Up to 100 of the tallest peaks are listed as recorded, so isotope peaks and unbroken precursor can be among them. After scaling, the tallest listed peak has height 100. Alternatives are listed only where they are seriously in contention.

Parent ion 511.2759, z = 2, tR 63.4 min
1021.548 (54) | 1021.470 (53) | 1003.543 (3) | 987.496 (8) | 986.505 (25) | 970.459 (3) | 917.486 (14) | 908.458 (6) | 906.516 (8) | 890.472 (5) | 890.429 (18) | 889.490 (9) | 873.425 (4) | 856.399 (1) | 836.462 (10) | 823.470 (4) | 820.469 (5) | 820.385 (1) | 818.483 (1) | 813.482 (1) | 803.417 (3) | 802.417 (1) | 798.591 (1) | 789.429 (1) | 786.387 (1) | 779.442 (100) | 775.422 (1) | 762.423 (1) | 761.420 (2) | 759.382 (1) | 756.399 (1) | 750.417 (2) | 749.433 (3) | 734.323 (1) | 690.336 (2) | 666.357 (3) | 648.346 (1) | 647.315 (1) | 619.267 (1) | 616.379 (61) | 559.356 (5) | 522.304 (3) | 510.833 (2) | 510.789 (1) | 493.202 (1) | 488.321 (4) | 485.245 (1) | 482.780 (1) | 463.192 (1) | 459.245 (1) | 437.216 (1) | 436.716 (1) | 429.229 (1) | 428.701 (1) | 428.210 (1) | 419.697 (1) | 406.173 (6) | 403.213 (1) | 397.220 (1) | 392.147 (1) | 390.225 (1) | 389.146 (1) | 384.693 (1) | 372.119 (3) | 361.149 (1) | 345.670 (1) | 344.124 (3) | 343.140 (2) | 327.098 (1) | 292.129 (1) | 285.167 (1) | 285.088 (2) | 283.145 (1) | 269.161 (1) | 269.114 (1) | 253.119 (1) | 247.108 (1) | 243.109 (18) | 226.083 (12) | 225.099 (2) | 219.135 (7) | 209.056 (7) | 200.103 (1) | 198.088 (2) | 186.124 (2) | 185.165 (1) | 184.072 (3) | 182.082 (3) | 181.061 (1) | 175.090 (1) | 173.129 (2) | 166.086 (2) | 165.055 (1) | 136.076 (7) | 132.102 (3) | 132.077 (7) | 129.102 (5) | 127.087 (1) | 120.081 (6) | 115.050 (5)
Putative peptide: NQYGARLSL
Estimated confidence: 98%
Other possibilities: none
Modified residues: none | Theoretical neutral mass: 1020.5352 Da | Explained intensity: 54% | Cleavages seen: 7 of 8 | Taxon: Homo sapiens | Observed mass: 1020.537 Da | Order taken from the database: N1-Q2
Peak identities:
y7	779.44
y6	616.38
precursor	1021.55
b2	243.11
b2-NH3	226.08
y8-H2O	889.49
immonium Y	136.08
y2	219.14
b3	406.17
y8-NH3	890.47
y5	559.36
y4	488.32
b8-NH3	873.43
y1	132.10
b7	803.42
b2-H2O	225.10
b6	690.34
GAR internal	285.17
b7-NH3	786.39
b8-NH3²⁺	437.22
b3-NH3	389.15
b6²⁺	345.67
a7	775.42
QY internal	292.13
y7²⁺	390.23
b4	463.19

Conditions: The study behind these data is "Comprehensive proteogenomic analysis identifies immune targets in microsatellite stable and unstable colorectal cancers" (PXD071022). Organism: Homo sapiens. Conditions of this sample: material: primary tumor tissue (colon); clinical group: colorectal adenocarcinoma; extract: HLA class I peptides (W6/32 immunoprecipitation). No protease digestion was performed before the peptides were measured. Instrument = Orbitrap Ascend.